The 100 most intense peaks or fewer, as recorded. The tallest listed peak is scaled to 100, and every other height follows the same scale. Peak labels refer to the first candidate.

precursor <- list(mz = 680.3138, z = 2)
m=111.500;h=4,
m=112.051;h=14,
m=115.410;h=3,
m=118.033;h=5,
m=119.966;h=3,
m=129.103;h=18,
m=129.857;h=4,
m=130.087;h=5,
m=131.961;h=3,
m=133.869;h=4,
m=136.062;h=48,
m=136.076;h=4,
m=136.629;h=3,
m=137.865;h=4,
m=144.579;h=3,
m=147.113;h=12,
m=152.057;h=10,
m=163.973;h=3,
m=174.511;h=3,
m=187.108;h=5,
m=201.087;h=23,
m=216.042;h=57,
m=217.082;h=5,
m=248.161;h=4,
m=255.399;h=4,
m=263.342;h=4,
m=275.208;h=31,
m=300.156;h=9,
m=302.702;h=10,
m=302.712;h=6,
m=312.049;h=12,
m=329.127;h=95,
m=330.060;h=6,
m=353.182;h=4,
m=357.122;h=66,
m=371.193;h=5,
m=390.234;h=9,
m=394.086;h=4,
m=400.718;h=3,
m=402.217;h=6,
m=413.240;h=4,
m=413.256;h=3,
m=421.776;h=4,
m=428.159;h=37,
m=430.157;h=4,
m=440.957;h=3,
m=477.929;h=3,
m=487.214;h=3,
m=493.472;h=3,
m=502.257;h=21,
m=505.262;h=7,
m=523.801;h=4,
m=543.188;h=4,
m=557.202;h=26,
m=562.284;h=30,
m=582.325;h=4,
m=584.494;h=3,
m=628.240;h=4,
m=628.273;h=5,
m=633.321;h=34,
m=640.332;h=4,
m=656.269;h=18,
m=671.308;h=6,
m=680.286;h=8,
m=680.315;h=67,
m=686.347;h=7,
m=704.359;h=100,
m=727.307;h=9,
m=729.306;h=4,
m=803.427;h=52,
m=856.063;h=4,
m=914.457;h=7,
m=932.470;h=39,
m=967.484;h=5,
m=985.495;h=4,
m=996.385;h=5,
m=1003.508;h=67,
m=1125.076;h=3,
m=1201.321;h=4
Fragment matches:
704.359 y7
329.127 a2
680.315 parent²⁺
1003.508 y10
357.122 b2
216.042 a1
803.427 y8
932.470 y9
428.159 b3
633.321 y6
275.208 y2
562.284 y5
557.202 b4
201.087 int(AE)
502.257 y10²⁺
656.269 b5
129.103 y1-H2O
147.113 y1
300.156 int(AEV)
390.234 y3
727.307 b6
505.262 y4
914.457 y9-H2O
686.347 y7-H2O
671.308 parent-H2O²⁺
402.217 y8²⁺
371.193 int(AEVA)
628.273 a5
130.087 y1-NH3
985.495 y10-H2O
413.240 int(LAEV)
136.076 immonium Y
Candidate: Y(ph)LAEVAAGDDKK, probability 0.99
Error: +0.8 ppm
Cleavages seen: 10 of 11
From protein: 14-3-3 protein zeta/delta (YWHAZ, P63104)
Organism: Homo sapiens
Precursor neutral mass: 1358.613 Da
Residues the ladder does not order: Y1-L2

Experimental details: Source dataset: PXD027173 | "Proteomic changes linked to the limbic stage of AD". Biological source: Homo sapiens. Sample details: material: brain tissue, hippocampal formation; clinical group: Alzheimer's disease (Braak stage III-IV); extract: Fe(III)-IMAC phosphopeptide enrichment. Digestion protease: trypsin. Spectra were recorded on Q Exactive HF using HCD fragmentation.